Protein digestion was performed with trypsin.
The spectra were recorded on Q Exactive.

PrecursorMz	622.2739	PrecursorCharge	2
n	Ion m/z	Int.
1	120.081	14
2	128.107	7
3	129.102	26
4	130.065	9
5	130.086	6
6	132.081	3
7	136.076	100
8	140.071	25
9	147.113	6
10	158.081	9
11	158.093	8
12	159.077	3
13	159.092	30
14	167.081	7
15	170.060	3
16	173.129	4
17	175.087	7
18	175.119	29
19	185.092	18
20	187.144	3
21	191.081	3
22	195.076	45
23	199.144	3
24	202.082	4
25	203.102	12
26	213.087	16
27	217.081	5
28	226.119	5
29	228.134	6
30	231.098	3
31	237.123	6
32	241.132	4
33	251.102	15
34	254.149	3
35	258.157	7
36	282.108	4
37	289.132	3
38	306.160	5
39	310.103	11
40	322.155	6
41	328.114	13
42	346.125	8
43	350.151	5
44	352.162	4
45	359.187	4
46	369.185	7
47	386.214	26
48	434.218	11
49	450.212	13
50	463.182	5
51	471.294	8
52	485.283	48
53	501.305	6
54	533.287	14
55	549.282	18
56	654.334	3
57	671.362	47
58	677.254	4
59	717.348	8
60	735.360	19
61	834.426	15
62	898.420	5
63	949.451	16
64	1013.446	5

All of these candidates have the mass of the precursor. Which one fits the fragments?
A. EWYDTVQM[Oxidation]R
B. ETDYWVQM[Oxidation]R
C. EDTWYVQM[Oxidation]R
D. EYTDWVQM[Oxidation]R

B - ETDYWVQM[Oxidation]R. For the b and y ions, the match counts are 4 for A, 9 for B, 6 for C and 5 for D.

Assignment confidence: firm, 99%
Annotated peaks:
ion	m/z
imm. Y	136.076
y4-CH4SO	485.283
y5-CH4SO	671.362
imm. W	159.092
y1	175.119
y3-CH4SO	386.214
y5	735.360
y4	549.282
b2-H2O	213.087
y7-CH4SO	949.451
y6-CH4SO	834.426
y3	450.212
b3-H2O	328.114
a2	203.102
y1-NH3	158.093
b3	346.125
y2-CH4SO	258.157
y2	322.155
y7	1013.446
y6	898.420
b5-H2O	677.254
b2	231.098